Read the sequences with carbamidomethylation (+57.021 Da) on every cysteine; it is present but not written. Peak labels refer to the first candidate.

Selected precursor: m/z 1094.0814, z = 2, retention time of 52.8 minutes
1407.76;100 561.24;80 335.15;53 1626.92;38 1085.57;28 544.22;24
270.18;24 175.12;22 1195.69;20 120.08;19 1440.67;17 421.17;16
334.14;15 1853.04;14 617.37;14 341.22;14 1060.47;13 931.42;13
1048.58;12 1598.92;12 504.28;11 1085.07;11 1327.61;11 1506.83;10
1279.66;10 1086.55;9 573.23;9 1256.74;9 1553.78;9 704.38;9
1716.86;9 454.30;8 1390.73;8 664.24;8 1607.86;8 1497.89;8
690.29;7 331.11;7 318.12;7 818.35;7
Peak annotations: 175.12: y1 +R, 335.15: y2 +C, 561.24: y4 +PE, 690.29: y5 +E, 818.35: y6 +Q, 931.42: y7 +I, 1060.47: y8 +E, 270.18: b3 +IGV, 454.30: b5 +LA, 617.37: b6 +Y, 1256.74: b11, 1497.89: b13 +IQ, 1626.92: b14 +E, 318.12: y2-NH3, 544.22: y4-NH3, 1327.61: y10-NH3, 1440.67: y11-NH3, 1553.78: y12-NH3, 1716.86: y13-NH3, 1598.92: a14, 1085.07: precursor-H2O^2, 1085.57: precursor-NH3^2, 341.22: internal GVLA
Peptide: IGVLAYILQREIQEPECR
Confidence: 0.98
PTMs: only the fixed ones
Elemental formula: C96H159N27O29S
Monoisotopic mass: 2186.1518 Da
Error: -1.6 ppm
Explained intensity: 60%
Precursor neutral mass: 2186.148 Da
Residues the ladder does not order: I1-V3, L4-A5, I7-R10, P15-E16

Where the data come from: Conditions of this sample: run type: standard. Fragmentation: HCD. Source: synthetic peptides.